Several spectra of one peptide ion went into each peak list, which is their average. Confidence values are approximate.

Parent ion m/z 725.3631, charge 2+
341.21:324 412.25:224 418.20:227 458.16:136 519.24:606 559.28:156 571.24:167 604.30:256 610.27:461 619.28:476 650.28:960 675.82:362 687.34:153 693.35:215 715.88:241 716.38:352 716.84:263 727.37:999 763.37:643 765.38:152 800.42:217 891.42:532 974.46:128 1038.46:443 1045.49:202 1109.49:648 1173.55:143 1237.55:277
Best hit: VLQAM[Oxidation]QLMTENR 0.99
Modified residues: oxidation on M5
Peak identities: 418.20 y3, 519.24 y4, 650.28 y5, 763.37 y6, 891.42 y7, 1038.46 y8, 1109.49 y9, 1237.55 y10, 619.28 y10^2, 675.82 y11^2, 341.21 b3, 412.25 b4, 559.28 b5, 687.34 b6, 800.42 b7, 974.46 y8-CH4SO, 1045.49 y9-CH4SO, 1173.55 y10-CH4SO, 610.27 y10-H2O^2, 693.35 precursor-CH4SO^2, 716.84 precursor-NH3^2

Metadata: Taxonomy: Zea mays. Tandem mass spectra were obtained by CID.